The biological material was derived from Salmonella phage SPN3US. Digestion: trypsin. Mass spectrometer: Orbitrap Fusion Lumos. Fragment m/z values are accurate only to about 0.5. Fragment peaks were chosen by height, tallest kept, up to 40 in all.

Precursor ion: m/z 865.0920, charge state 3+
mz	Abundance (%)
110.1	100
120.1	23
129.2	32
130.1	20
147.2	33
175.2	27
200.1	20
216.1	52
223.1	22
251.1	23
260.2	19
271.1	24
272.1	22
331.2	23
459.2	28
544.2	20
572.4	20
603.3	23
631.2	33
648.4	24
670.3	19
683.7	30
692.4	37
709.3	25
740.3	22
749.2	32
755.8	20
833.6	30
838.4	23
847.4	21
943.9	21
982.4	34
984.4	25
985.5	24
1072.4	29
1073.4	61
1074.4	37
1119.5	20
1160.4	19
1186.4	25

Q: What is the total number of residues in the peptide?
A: It has 22 residues.

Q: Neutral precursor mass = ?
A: The expression (m/z − 1.00728) × 3 evaluates to 2592.254 Da.

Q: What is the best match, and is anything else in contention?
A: TNYDHPNAMDHSLLFQHLQALK
Match confidence: 0.99

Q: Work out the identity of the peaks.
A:
mz,ion
110.1,imm. H
120.1,imm. F
129.2,y1-18
147.2,y1
216.1,b2
260.2,y2
331.2,y3
459.2,y4
572.4,y5
631.2,b5
683.7,b12-18^2 or b12-17^2
692.4,b12^2
749.2,b13^2
982.4,y17^2
984.4,y8

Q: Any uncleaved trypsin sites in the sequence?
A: Count: 0.

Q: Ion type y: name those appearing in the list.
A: y1, y2, y3, y4, y5, y8 and y17.